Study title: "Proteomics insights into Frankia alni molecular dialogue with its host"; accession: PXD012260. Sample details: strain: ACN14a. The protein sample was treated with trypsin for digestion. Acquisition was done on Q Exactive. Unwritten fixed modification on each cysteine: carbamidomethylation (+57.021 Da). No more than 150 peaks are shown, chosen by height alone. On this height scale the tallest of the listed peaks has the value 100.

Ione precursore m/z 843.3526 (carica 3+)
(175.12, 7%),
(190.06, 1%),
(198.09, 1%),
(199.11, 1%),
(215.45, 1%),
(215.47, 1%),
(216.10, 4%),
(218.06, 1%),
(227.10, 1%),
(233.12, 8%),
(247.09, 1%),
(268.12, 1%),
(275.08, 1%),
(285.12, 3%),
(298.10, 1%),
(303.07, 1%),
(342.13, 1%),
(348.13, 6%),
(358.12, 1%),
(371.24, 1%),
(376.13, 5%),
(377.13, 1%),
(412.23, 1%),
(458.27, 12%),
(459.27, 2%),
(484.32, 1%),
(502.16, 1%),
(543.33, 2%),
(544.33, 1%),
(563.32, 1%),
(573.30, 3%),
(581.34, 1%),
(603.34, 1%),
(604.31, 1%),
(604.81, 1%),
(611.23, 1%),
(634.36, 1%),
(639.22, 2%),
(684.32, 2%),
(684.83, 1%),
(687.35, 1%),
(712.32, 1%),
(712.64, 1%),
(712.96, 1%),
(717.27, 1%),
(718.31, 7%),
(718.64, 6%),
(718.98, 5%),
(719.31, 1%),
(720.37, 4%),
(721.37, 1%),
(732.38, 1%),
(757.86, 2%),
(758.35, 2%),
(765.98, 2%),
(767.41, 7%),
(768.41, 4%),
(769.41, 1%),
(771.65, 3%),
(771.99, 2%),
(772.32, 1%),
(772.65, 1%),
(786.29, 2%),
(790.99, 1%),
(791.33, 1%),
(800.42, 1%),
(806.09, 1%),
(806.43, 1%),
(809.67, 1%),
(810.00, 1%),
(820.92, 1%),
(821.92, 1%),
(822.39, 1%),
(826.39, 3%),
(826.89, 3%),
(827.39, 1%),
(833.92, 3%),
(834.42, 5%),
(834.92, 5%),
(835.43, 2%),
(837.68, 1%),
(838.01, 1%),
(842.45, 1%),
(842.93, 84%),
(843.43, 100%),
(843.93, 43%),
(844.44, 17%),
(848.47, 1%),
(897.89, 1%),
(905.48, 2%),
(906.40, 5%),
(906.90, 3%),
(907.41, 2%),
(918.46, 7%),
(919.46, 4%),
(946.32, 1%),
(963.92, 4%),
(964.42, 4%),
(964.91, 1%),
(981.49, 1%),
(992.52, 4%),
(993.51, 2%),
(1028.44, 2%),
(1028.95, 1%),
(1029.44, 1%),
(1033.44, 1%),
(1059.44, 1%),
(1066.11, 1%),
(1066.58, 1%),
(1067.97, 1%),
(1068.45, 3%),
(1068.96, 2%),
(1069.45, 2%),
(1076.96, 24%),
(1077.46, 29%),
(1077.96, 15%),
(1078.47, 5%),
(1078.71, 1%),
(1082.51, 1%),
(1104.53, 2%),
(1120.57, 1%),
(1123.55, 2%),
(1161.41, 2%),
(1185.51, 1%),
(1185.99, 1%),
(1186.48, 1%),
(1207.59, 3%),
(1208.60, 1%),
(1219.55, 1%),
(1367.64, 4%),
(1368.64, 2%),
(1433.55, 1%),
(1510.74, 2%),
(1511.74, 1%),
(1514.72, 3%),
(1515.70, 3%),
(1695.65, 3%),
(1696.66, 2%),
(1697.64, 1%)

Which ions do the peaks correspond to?
y1 at 175.12, internal GC-CO at 190.06, b3-H2O at 198.09, internal PE-CO at 199.11, b3 at 216.10, internal GC at 218.06, internal PE at 227.10, internal GGC at 275.08, internal CH at 298.10, internal PED at 342.13, a4 at 348.13, b4-H2O at 358.12, y3 at 371.24, b4 at 376.13, b4 isotope at 377.13, y4 at 458.27, y4 isotope at 459.27, internal CPED at 502.16, y5 at 573.30, y11++ at 604.31, y11++ isotope at 604.81, internal PEDCH at 639.22, y12++ at 684.32, y12++ isotope at 684.83, y6 at 720.37, y6 isotope at 721.37, y13++ at 757.86, y19+++ at 771.65, y19+++ isotope at 771.99, internal PEDCHF at 786.29, y21+++ at 809.67, y21+++ isotope at 810.00, y14++ at 826.39, y14++ isotope at 826.89, y14++ 2nd isotope at 827.39, p-NH3+++ at 837.68, y7 at 848.47, y15-NH3++ at 897.89, y8 at 905.48, y15++ at 906.40, y15++ isotope at 906.90, y15++ 2nd isotope at 907.41, y16++ at 963.92, y16++ isotope at 964.42, y16++ 2nd isotope at 964.91, y9 at 992.52, y17++ at 1028.44, y17++ isotope at 1028.95, y17++ 2nd isotope at 1029.44, y18-H2O++ at 1067.97, y18-NH3++ at 1068.45, y18-NH3++ isotope at 1068.96, y18-NH3++ 2nd isotope at 1069.45, y18++ at 1076.96, y18++ isotope at 1077.46, y18++ 2nd isotope at 1077.96, y18++ 3rd isotope at 1078.47, y10 at 1120.57, b10 at 1161.41, y11 at 1207.59, y11 isotope at 1208.60, y12 at 1367.64, y12 isotope at 1368.64, y13 at 1514.72

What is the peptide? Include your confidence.
* TGGCPEDCHFCSQSGKFDSPVR (0.99)